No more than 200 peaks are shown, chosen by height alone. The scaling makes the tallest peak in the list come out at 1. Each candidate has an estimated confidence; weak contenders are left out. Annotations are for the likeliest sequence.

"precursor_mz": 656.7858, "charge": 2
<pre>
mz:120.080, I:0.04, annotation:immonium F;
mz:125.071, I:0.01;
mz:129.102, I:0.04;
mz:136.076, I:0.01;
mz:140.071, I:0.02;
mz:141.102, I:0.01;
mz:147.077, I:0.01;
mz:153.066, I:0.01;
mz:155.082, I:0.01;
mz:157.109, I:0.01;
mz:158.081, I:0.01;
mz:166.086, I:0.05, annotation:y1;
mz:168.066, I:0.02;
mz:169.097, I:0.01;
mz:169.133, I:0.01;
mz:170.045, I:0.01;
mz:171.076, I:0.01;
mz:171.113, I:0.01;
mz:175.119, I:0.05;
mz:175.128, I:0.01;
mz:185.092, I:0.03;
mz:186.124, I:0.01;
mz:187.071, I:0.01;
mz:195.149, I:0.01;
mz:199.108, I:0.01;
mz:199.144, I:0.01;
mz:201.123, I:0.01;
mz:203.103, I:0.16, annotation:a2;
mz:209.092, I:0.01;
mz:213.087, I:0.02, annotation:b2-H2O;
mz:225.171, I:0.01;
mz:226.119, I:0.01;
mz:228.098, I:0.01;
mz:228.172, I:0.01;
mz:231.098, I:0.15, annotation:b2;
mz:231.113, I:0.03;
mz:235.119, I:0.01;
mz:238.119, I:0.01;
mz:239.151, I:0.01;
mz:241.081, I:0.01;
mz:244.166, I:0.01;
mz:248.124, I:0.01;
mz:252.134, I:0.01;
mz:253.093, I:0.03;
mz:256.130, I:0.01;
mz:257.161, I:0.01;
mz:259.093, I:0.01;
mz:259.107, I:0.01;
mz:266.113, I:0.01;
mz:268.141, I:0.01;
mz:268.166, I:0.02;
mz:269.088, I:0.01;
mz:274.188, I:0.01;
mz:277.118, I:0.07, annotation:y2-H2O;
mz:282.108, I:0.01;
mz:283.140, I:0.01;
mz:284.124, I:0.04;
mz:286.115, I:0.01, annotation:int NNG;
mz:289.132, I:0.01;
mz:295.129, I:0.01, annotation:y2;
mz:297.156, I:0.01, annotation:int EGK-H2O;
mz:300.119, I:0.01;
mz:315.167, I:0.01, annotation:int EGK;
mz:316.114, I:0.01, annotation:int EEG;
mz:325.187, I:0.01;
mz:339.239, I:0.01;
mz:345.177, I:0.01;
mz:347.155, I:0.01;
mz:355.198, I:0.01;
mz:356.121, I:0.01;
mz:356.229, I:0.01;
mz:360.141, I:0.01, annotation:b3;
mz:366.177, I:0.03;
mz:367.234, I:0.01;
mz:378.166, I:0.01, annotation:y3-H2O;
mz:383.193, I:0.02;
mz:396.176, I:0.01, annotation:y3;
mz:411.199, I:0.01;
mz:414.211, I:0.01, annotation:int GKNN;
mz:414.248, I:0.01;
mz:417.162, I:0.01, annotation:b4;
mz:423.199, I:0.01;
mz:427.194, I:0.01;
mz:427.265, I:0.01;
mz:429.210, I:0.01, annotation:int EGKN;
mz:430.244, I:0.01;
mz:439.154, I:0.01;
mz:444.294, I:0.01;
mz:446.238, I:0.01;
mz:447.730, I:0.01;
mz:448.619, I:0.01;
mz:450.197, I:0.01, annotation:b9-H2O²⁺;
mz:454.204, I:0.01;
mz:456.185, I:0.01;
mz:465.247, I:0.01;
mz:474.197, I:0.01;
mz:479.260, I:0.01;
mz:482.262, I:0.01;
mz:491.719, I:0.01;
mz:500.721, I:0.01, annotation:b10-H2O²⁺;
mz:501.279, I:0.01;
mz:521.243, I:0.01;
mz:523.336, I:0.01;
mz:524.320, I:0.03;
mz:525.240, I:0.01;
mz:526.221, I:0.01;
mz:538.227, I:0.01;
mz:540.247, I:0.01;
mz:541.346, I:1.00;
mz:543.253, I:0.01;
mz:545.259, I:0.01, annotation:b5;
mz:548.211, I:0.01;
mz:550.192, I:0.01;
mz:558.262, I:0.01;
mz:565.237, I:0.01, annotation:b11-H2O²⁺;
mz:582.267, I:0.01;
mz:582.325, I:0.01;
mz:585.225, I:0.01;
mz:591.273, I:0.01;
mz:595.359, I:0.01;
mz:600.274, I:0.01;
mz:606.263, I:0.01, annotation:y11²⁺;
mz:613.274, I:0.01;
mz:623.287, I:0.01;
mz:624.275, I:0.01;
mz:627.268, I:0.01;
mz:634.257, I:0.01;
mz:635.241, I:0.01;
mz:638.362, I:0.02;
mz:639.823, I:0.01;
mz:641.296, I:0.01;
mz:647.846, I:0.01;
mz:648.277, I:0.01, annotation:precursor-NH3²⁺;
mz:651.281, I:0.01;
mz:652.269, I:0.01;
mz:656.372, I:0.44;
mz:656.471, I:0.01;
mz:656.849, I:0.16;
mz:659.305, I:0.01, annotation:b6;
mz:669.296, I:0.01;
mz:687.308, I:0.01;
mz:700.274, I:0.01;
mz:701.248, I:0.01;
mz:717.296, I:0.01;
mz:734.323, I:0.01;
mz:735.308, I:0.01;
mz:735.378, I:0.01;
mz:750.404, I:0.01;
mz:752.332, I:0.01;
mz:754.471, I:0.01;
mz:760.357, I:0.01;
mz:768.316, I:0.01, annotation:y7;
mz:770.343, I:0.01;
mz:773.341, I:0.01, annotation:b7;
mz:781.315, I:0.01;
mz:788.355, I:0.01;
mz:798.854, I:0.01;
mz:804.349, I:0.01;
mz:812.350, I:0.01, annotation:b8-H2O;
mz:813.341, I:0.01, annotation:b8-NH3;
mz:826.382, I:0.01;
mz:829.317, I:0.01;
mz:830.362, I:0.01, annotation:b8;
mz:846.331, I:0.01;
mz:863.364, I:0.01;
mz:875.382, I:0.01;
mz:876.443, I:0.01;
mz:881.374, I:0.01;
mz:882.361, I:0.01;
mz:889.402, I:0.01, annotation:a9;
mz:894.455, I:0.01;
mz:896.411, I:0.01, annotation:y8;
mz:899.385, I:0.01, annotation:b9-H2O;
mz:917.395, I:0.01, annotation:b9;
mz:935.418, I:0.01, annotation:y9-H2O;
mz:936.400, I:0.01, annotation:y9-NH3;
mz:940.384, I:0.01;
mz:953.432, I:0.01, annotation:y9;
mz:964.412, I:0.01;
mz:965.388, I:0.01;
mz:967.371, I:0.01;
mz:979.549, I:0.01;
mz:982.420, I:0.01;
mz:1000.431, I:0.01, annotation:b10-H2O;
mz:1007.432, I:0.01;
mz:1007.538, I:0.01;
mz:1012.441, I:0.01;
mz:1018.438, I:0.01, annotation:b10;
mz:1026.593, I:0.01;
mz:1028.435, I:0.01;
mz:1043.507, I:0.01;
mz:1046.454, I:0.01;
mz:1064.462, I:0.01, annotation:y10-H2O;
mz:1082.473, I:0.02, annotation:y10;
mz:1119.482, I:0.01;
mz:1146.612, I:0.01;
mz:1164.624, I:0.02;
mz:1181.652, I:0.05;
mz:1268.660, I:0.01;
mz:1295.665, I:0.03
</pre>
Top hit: TEEGKNNGSTEF [0.90]
Elemental formula: C53H81N15O24; Calculated monoisotopic mass: 1311.5579 Da; Cleavages seen: 11 of 11; Protein match: Large ribosomal subunit protein uL3 (rpl-3, P50880); Location: 293-304; Organism: Caenorhabditis elegans; Precursor neutral mass: 1311.557 Da; Stretches of unproven order: none

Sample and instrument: Derived from Caenorhabditis elegans. Enzymatic digestion was performed using chymotrypsin.